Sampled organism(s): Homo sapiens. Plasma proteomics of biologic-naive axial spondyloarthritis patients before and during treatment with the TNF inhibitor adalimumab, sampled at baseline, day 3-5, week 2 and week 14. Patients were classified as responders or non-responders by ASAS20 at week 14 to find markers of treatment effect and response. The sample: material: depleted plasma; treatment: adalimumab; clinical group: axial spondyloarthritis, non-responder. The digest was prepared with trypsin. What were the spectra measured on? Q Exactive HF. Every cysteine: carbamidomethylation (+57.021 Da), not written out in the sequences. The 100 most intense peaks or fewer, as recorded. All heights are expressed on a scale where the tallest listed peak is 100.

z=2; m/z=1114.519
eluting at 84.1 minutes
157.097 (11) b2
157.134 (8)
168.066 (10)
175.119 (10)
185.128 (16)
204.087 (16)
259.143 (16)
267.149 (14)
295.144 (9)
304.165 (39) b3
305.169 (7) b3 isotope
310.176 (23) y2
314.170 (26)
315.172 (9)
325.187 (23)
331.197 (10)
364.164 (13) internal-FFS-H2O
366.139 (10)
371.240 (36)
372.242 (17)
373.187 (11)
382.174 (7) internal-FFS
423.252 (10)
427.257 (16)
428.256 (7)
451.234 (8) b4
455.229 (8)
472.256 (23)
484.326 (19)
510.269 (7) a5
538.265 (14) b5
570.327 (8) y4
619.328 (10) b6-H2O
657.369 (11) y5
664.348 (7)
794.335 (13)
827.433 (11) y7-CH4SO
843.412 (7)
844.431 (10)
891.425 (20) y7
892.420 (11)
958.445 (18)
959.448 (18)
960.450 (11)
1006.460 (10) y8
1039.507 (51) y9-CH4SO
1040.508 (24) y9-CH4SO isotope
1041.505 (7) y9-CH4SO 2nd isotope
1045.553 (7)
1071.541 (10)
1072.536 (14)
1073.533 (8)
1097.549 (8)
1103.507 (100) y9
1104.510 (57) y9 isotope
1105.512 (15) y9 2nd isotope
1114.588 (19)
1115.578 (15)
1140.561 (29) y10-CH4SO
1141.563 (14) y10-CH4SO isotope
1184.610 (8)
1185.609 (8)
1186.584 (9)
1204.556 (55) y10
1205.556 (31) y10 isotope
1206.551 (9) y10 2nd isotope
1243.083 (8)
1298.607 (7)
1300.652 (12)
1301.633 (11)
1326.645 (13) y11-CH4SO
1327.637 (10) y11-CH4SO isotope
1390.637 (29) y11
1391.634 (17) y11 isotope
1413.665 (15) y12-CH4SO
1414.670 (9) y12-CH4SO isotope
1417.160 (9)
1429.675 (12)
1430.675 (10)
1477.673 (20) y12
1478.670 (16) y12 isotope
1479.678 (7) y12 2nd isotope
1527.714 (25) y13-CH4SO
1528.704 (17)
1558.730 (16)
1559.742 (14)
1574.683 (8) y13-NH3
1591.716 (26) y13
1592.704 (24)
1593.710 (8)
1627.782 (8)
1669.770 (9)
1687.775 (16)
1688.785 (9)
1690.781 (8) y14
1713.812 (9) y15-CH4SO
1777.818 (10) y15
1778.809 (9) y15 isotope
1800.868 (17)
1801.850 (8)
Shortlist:
  GVFFSVNSWTPDSM(+15.99)SFIYK - confident, 99%
Formula: C105H146N22O30S; Theoretical neutral mass: 2227.0296 Da; Backbone bonds with an ion: 14 of 18; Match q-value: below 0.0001; Neutral mass: 2227.023 Da; Residues whose order the peaks leave open: G1-V2, S13-M14, F16-I17, Y18-K19